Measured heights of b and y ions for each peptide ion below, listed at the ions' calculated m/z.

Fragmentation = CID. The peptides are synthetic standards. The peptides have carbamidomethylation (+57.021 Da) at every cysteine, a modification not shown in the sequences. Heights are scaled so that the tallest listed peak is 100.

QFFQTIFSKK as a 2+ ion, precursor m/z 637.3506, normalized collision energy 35
275.208 8 y2
276.134 22 b2
362.240 21 y3
423.203 20 b3
426.253 5 y7++
499.787 40 y8++
509.308 62 y4
551.261 5 b4
564.298 24 b9++
573.321 26 y9++
622.392 31 y5
652.309 2 b5
723.440 63 y6
765.393 5 b6
851.499 34 y7
912.461 9 b7
998.567 100 y8
999.493 40 b8
1127.588 14 b9
1145.635 8 y9

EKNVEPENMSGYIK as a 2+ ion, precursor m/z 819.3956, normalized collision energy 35
258.145 2 b2
372.188 3 b3
471.256 5 b4
480.282 2 y4
519.750 4 y9++
536.242 2 b9++
567.314 4 y5
600.299 15 b5
689.801 1 b12++
690.827 1 y12++
698.354 3 y6
746.343 2 b13++
754.874 10 y13++
812.397 5 y7
941.440 1 y8
1038.492 100 y9
1167.535 36 y10
1266.604 11 y11
1378.594 2 b12
1380.646 15 y12
1491.678 3 b13

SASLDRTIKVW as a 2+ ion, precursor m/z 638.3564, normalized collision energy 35
205.097 5 y1
304.166 10 y2
432.261 6 y3
459.264 1 y7++
474.219 2 b5
486.777 6 b9++
515.806 1 y8++
536.311 100 b10++
545.345 5 y4
559.322 8 y9++
594.840 3 y10++
630.321 12 b6
731.368 2 b7
802.493 5 y6
844.452 24 b8
917.520 2 y7
972.547 28 b9
1071.616 5 b10
1117.636 2 y9

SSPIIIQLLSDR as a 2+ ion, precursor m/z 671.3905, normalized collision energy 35
290.146 5 y2
377.178 37 y3
385.208 4 b4
490.262 14 y4
498.292 8 b5
584.358 100 y10++
603.346 9 y5
611.376 7 b6
627.874 1 y11++
731.405 15 y6
739.435 4 b7
844.489 21 y7
852.519 9 b8
957.573 10 y8
965.603 26 b9
1052.635 5 b10
1070.657 1 y9
1167.662 3 b11

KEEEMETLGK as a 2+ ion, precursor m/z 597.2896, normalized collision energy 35
204.134 13 y2
258.145 6 b2
317.218 8 y3
387.187 6 b3
388.660 1 b6++
418.266 23 y4
516.230 4 b4
533.242 3 y9++
547.309 13 y5
647.271 6 b5
678.349 24 y6
776.313 11 b6
807.392 27 y7
877.361 8 b7
936.434 65 y8
990.445 23 b8
1047.466 27 b9
1065.477 100 y9

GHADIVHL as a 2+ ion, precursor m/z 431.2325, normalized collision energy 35
132.102 3 y1
195.088 40 b2
266.125 11 b3
269.161 19 y2
334.192 1 y6++
365.685 100 b7++
368.229 5 y3
381.152 8 b4
402.722 17 y7++
481.313 8 y4
494.236 5 b5
593.304 32 b6
596.340 14 y5
667.377 67 y6
730.363 3 b7

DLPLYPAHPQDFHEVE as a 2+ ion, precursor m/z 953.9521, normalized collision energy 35
326.171 4 b3
376.171 2 y3
439.255 8 b4
500.722 1 y8++
502.764 1 b9++
513.230 7 y4
569.252 2 y9++
602.318 16 b5
604.770 2 y10++
624.306 2 b11++
653.297 8 y11++
660.299 13 y5
697.841 2 b12++
699.371 3 b6
734.828 18 y12++
766.370 35 b13++
770.408 14 b7
775.326 10 y6
791.370 3 y13++
830.891 63 b14++
839.897 63 y14++
880.426 100 b15++
896.439 34 y15++
903.384 5 y7
907.467 21 b8
1000.437 23 y8
1004.520 7 b9
1132.579 9 b10
1137.496 13 y9
1208.533 5 y10
1247.605 21 b11
1305.586 73 y11
1394.674 7 b12
1468.649 9 y12
1531.733 2 b13
1581.733 2 y13
1678.786 1 y14

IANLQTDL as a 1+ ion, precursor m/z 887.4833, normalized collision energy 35
299.171 14 b3
348.177 1 y3
412.255 22 b4
476.235 25 y4
540.314 49 b5
589.319 13 y5
641.362 30 b6
703.362 17 y6
756.389 100 b7
774.399 6 y7

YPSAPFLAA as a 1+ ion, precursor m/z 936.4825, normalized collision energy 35
419.193 5 b4
421.245 1 y4
516.245 7 b5
518.297 100 y5
589.334 18 y6
663.314 29 b6
676.366 2 y7
773.419 12 y8
776.398 85 b7
847.435 98 b8